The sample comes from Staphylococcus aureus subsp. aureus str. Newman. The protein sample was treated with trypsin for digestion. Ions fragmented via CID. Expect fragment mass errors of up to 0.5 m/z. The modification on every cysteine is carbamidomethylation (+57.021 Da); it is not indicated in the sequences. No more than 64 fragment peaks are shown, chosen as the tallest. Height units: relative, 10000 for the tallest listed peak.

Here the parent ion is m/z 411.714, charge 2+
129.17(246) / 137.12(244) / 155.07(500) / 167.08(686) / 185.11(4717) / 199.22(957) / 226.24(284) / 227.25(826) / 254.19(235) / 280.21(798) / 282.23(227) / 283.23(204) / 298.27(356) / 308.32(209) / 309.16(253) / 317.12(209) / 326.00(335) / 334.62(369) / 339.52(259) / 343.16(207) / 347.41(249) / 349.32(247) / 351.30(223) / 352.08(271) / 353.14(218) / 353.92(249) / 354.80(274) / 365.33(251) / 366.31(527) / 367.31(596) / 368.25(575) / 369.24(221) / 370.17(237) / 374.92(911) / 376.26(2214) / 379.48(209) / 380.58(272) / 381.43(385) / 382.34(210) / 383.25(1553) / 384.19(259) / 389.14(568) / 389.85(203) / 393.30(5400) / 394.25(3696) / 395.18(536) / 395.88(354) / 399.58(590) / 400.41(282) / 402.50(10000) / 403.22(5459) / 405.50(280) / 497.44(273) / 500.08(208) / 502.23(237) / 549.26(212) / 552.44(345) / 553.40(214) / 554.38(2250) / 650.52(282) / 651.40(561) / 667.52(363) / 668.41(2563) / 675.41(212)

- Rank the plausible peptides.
  GPNGENVK[Label:13C(6)15N(2)], secure

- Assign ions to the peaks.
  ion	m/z
y2	254.19
y3	368.25
y5	554.38
y6	668.41
y7++	383.25
b4-NH3	309.16
p-H2O++	402.50

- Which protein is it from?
  Conserved virulence factor B (cvfB, Q99U93), residues 28 to 35.

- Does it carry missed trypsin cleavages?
  No, none.

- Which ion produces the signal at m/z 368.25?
  Assignment for m/z 368.25: y3, i.e. the last 3 residues (NVK), charge 1+.